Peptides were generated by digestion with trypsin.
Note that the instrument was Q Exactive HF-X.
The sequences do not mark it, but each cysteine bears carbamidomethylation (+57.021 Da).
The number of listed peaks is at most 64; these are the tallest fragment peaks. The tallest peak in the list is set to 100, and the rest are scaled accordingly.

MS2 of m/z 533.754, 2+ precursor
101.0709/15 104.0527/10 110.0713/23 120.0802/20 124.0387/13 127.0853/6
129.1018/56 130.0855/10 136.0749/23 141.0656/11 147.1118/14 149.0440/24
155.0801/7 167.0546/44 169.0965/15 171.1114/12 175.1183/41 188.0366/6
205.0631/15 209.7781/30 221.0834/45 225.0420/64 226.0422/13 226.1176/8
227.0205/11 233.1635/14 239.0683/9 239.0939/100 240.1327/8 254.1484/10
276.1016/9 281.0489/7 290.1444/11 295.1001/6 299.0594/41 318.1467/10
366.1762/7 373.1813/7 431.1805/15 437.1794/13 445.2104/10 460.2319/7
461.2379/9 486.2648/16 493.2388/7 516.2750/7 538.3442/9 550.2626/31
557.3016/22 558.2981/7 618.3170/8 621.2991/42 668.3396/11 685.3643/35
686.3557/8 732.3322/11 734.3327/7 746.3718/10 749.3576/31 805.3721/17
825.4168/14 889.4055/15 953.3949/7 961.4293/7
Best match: LGM(+15.99)QALM(+15.99)DR
Probability: 99%
PTMs: oxidation on M3 and oxidation on M7; Calculated monoisotopic mass: 1065.4947 Da; Intensity explained: 28%; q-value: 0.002; Residues whose order the peaks leave open: L1-G2
Peak identities:
- 175.12: y1
- 290.14: y2
- 437.18: y3
- 550.26: y4
- 621.30: y5
- 749.36: y6
- 171.11: b2
- 318.15: b3
- 373.18: y3-CH4SO
- 486.26: y4-CH4SO
- 557.30: y5-CH4SO
- 685.36: y6-CH4SO
- 732.33: y6-NH3
- 366.18: y6-H2O^2+
- 254.15: b3-CH4SO
- 101.07: immonium Q
- 104.05: immonium M